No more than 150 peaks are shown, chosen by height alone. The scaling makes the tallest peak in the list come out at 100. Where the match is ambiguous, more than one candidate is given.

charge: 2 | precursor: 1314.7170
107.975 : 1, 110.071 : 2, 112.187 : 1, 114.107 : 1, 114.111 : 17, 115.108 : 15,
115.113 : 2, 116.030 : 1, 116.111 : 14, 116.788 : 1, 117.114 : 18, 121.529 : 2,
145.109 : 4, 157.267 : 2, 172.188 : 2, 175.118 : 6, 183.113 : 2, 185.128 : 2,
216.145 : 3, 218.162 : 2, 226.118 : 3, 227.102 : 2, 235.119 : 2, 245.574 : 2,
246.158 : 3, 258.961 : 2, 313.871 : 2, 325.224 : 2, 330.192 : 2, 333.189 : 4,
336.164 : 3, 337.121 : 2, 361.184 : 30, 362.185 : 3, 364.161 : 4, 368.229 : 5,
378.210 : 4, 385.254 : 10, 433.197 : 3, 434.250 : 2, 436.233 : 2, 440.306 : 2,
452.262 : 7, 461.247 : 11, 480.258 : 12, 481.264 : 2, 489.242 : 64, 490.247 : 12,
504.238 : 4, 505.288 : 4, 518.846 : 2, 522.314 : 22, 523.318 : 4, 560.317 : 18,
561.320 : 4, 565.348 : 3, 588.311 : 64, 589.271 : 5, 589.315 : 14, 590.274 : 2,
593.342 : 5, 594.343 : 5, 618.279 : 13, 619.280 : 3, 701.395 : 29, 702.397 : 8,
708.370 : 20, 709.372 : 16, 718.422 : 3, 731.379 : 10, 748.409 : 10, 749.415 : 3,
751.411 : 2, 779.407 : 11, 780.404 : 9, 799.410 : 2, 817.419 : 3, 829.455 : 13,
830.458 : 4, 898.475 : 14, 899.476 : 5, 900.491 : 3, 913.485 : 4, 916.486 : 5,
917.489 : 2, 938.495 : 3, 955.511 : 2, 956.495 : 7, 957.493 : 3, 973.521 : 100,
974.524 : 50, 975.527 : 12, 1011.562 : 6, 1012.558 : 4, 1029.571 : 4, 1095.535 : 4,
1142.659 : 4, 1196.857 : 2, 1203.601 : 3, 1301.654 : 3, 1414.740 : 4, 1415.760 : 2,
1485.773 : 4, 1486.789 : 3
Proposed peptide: not identified
Observed mass: 2627.419 Da

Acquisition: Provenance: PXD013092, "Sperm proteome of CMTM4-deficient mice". The sample comes from Mus musculus. Recorded for this sample: material: sperm; itraq mix: Cmtm4 knockout and wild type. The digesting enzyme was trypsin. Note that the instrument was Q Exactive.